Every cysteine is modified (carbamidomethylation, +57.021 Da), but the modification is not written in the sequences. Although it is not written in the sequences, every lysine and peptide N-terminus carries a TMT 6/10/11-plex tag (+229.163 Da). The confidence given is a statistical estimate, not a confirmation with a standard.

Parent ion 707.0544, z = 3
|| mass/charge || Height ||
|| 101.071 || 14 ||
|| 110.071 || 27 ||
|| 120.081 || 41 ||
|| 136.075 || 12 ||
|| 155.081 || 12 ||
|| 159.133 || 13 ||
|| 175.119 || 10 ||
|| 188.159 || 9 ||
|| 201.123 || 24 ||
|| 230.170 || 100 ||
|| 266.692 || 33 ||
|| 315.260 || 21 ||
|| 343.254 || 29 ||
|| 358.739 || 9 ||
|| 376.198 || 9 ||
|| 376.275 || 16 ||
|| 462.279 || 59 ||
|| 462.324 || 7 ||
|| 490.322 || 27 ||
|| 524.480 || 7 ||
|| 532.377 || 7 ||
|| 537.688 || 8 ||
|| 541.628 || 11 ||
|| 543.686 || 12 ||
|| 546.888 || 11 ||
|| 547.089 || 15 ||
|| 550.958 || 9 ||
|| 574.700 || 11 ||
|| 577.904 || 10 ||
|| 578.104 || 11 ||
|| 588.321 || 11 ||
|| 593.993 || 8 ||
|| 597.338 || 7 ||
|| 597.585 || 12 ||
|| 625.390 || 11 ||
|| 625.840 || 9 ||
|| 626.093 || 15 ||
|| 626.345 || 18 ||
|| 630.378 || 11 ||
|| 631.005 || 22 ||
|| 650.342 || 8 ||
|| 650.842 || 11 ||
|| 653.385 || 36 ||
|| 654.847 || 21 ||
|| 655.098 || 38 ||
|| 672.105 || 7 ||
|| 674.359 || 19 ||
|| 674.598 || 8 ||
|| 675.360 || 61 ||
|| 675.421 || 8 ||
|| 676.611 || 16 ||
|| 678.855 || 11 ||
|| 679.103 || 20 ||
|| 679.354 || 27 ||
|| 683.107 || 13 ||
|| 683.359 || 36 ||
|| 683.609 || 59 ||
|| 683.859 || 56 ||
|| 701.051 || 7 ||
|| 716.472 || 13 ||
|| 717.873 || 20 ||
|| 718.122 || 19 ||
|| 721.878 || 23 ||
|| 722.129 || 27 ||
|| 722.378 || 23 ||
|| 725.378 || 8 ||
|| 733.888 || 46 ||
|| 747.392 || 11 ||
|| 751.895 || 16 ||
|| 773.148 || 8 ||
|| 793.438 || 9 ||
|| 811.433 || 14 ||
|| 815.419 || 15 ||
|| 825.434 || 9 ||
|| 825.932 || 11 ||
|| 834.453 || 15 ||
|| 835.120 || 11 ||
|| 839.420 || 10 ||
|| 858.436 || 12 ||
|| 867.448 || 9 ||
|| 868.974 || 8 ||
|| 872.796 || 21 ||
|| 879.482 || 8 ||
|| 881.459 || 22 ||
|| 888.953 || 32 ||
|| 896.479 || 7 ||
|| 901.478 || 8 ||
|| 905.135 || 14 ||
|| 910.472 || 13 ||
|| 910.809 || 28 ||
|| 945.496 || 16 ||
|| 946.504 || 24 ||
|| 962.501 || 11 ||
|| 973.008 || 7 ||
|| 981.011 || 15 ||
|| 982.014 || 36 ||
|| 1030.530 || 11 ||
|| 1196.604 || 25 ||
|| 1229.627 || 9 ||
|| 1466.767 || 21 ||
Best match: IFYPETTDIYDRK
Confidence in the match: 99%
PTMs: only the fixed ones
Elemental formula: C93[13C]8H153N19[15N]2O28
Calculated mass: 2118.1403 Da
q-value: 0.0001
Source protein: IQ motif containing GTPase activating protein 1 (IQGAP1, A0ABI7Y4J9)
Location: 131-143
Organism: Felis catus
Residues the ladder does not order: P4-E5, T6-D8, I9-D11
Assigned peaks:
- 120.081: F immonium
- 136.075: Y immonium
- 230.170: cleaved tag
- 266.692: y2++
- 315.260: a1
- 343.254: b1
- 376.275: y1
- 462.279: y5++
- 462.324: a2
- 490.322: b2
- 532.377: y2
- 625.390: a3
- 630.378: y3-NH3
- 653.385: b3
- 701.051: parent-H2O+++
- 725.378: y10-NH3++
- 733.888: y10++
- 793.438: y4-NH3
- 815.419: y11++
- 879.482: b5
- 888.953: y12++
- 1196.604: b8
- 1466.767: y10

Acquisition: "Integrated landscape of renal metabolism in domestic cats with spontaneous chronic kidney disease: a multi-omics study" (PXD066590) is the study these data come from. organism=Felis catus. Experimental condition: material: kidney medulla. For digestion, trypsin was used. Spectra were acquired on Orbitrap Fusion Lumos.